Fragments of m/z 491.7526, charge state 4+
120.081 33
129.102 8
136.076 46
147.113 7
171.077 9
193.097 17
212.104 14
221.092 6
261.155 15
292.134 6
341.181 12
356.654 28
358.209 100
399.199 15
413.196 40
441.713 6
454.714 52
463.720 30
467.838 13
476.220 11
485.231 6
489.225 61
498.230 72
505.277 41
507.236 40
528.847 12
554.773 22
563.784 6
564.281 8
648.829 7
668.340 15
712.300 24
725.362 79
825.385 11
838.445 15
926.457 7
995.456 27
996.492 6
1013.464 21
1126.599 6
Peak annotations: 120.08 Imm-F | 129.10 y1-18 | 136.08 Imm-Y | 147.11 y1 | 193.10 GY-28 internal | 212.10 PN internal | 221.09 GY internal | 261.16 y2 | 292.13 b5^2 | 341.18 y3-17 | 356.65 b6^2 | 358.21 y3 | 413.20 b7^2 | 454.71 b8-18^2 | 463.72 b8^2 | 498.23 b9-18^2 | 505.28 y4 | 507.24 b9^2 | 554.77 b10-18^2 | 648.83 b12^2 | 668.34 y5 | 712.30 b6 | 725.36 y6 | 825.39 b7 | 838.45 y7 | 995.46 b9-18 | 1013.46 b9
Proposed peptides:
1) SRHSDELTSLLGYFPNK: confident
Elemental formula: C87H134N24O28
Cleavages seen: 12 of 16
From protein: DNA repair protein RAD50 (RAD50, Q92878)
Taxon: Homo sapiens
Order taken from the database: S1-D5

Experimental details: Species sampled: Homo sapiens. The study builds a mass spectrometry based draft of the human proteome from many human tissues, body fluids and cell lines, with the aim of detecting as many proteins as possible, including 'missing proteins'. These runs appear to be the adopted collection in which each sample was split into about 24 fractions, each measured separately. Protease: trypsin. MS/MS fragmentation: HCD.